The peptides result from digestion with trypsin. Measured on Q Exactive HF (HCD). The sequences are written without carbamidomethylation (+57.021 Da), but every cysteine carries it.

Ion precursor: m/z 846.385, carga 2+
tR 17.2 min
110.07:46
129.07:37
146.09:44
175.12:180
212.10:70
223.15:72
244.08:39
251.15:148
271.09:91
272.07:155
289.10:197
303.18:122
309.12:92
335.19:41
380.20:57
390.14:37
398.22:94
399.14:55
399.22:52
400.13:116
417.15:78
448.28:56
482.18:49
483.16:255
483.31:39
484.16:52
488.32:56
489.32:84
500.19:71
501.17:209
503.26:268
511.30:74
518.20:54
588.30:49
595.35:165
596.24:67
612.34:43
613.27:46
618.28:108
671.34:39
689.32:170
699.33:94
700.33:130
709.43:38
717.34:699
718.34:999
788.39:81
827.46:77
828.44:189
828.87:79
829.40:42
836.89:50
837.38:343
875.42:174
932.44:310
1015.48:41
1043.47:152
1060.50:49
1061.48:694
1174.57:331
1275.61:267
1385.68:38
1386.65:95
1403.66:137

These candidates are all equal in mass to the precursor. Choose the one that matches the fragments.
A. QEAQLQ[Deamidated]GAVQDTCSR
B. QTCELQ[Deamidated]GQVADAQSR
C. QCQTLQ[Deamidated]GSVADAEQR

C, QCQTLQ[Deamidated]GSVADAEQR.

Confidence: confident, 99%
Assigned peaks:
- 175.12: y1 +R
- 303.18: y2 +Q
- 503.26: y4 +AE
- 618.28: y5 +D
- 689.32: y6 +A
- 788.39: y7 +V
- 875.42: y8 +S
- 932.44: y9 +G
- 1061.48: y10 +Q[Deamidated]
- 1174.57: y11 +L
- 1275.61: y12 +T
- 1403.66: y13 +Q
- 289.10: b2 +QC
- 417.15: b3 +Q
- 518.20: b4 +T
- 1043.47: y10-H2O
- 1386.65: y13-NH3
- 271.09: b2-H2O
- 272.07: b2-NH3
- 399.14: b3-H2O
- 400.13: b3-NH3
- 500.19: b4-H2O
- 501.17: b4-NH3
- 613.27: b5-H2O
- 837.38: parent-H2O²⁺